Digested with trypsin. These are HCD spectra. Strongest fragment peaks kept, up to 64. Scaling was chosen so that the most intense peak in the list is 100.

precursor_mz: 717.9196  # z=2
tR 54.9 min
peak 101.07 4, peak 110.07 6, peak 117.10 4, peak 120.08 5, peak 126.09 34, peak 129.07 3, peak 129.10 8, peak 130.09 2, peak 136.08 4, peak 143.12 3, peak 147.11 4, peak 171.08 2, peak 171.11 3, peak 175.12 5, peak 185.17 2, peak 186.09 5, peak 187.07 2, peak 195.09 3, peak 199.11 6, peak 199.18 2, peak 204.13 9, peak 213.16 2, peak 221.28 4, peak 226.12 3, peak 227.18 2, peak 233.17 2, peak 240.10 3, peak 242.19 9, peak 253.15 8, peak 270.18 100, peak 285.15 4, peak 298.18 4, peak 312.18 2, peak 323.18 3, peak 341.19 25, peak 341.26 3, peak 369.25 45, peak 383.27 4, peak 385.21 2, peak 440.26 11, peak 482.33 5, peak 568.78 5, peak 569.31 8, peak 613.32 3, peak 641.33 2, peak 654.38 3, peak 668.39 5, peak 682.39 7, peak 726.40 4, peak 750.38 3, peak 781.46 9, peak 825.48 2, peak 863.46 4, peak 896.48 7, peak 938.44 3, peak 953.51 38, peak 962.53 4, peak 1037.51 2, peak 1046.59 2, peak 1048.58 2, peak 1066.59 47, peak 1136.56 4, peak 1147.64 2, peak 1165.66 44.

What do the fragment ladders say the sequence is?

The 2+ precursor ion, m/z 717.9196, has neutral mass 1433.825 Da.

y ions, from the C-terminus, starting at water plus a proton (19.018):
y1 147.11: +128.09 = K
y2 204.13: +57.02 = G
y3 341.19: +137.06 = H
y4 440.26: +99.07 = V
y5 569.31: +129.05 = E
y6 682.39: +113.08 = L/I
y7 781.46: +99.07 = V
y8 896.48: +115.02 = D
y9 953.51: +57.03 = G
y10 1066.59: +113.08 = L/I
y11 1165.66: +99.07 = V
From the final y ion to the whole peptide (MH+): 269.17 = possibly L/I + R

b series, read from the N-terminus, beginning at a proton (1.007):
b2 270.18: +269.17 = possibly L/I + R
b3 369.25: +99.07 = V
b4 482.33: +113.08 = L/I
b6 654.38: +172.05 = possibly D + G

That gives [gap 269.17]VLGDVLEVHGK; these steps do not settle the rest. Read L as L or I.

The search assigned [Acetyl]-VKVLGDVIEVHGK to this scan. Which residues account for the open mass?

Gap 269.17 -> [Acetyl]-VK (269.174)
The peptide's calculated mass is 1433.824 Da.

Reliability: 90%
Competing matches: VK[Acetyl]VLGDVIEVHGK 5%
Labelled peaks, assuming the first: 270.18 -> b2; 1066.59 -> y10; 369.25 -> b3; 1165.66 -> y11; 953.51 -> y9; 341.19 -> y3; 440.26 -> y4; 242.19 -> a2; 781.46 -> y7; 204.13 -> y2; 129.10 -> y1-H2O; 569.31 -> y5; 253.15 -> b2-NH3; 896.48 -> y8; 682.39 -> y6; 110.07 -> imm. H; 482.33 -> b4; 147.11 -> y1; 143.12 -> internal LG-CO; 341.26 -> a3; 323.18 -> y3-H2O; 654.38 -> b6; 195.09 -> internal HG; 171.11 -> internal LG; 385.21 -> internal VLGD; 1147.64 -> y11-H2O; 130.09 -> y1-NH3; 185.17 -> internal VL-CO; 1048.58 -> y10-H2O; 213.16 -> internal VL